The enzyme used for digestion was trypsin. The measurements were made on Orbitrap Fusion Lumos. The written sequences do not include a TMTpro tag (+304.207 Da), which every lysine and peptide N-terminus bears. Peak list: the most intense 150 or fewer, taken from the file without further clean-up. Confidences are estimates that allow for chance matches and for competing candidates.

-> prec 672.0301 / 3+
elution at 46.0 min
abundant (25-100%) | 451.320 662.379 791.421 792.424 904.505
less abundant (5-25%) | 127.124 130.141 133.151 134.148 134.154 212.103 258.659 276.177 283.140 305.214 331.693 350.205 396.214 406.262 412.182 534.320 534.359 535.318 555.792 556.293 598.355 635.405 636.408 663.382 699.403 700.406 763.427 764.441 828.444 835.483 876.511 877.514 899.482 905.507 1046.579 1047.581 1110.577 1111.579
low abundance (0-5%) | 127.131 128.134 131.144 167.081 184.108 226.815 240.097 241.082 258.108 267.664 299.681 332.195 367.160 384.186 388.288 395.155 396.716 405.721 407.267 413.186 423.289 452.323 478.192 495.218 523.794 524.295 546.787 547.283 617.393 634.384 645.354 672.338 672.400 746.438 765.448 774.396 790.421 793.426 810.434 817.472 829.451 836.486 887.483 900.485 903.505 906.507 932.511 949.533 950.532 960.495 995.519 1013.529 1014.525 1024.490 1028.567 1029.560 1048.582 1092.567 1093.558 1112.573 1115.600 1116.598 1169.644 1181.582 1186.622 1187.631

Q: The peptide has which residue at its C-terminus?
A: Residue: lysine (K).

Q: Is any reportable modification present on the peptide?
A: Yep: oxidation on M11.

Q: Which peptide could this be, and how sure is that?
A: TQQEIPNAETM[+15.9949]K
Conf.: 99%
Could also be: none

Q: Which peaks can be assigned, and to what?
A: 127.124 -> reporter ion, 127.131 -> reporter ion, 128.134 -> reporter ion, 130.141 -> reporter ion, 131.144 -> reporter ion, 133.151 -> reporter ion, 134.148 -> reporter ion, 134.154 -> reporter ion, 184.108 -> int. PN-CO, 212.103 -> int. PN, 240.097 -> int. QE-H2O, 258.108 -> int. QE, 283.140 -> int. PNA, 299.681 -> y2 2+, 305.214 -> whole tag, 350.205 -> y3 2+, 405.721 -> y4-H2O 2+, 406.262 -> b1, 407.267 -> b1 13C, 412.182 -> int. PNAE, 413.186 -> int. PNAE 13C, 451.320 -> y1, 452.323 -> y1 13C, 523.794 -> y7-CH4SO 2+, 524.295 -> y7-CH4SO 2+ 13C, 534.320 -> b2, 534.359 -> y2-CH4SO, 535.318 -> b2 13C, 546.787 -> y7-H2O 2+, 547.283 -> y7-NH3 2+, 555.792 -> y7 2+, 556.293 -> y7 2+ 13C, 598.355 -> y2, 634.384 -> a3, 635.405 -> y3-CH4SO, 636.408 -> y3-CH4SO 13C, 645.354 -> b3-NH3, 662.379 -> b3, 663.382 -> b3 13C, 699.403 -> y3, 700.406 -> y3 13C, 763.427 -> a4, 774.396 -> b4-NH3, 791.421 -> b4, 792.424 -> b4 13C, 793.426 -> b4 13C2, 810.434 -> y4-H2O, 828.444 -> y4, 829.451 -> y4 13C, 835.483 -> y5-CH4SO, 836.486 -> y5-CH4SO 13C, 876.511 -> a5, 877.514 -> a5 13C, 887.483 -> b5-NH3, 899.482 -> y5, 900.485 -> y5 13C, 904.505 -> b5, 905.507 -> b5 13C, 906.507 -> b5 13C2, 995.519 -> y6-H2O, 1013.529 -> y6, 1014.525 -> y6 13C, 1046.579 -> y7-CH4SO, 1047.581 -> y7-CH4SO 13C, 1048.582 -> y7-CH4SO 13C2, 1092.567 -> y7-H2O, 1093.558 -> y7-NH3, 1110.577 -> y7, 1111.579 -> y7 13C, 1112.573 -> y7 13C2, 1115.600 -> b7, 1116.598 -> b7 13C

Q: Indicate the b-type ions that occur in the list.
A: b1, b2, b3, b4, b5 and b7.

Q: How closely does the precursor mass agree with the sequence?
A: Calculated m/z 672.0305 implies an error of -0.7 ppm.

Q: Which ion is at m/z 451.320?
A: m/z 451.320 is y1: the last residue (K), charge 1+.

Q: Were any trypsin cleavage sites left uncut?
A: There are none.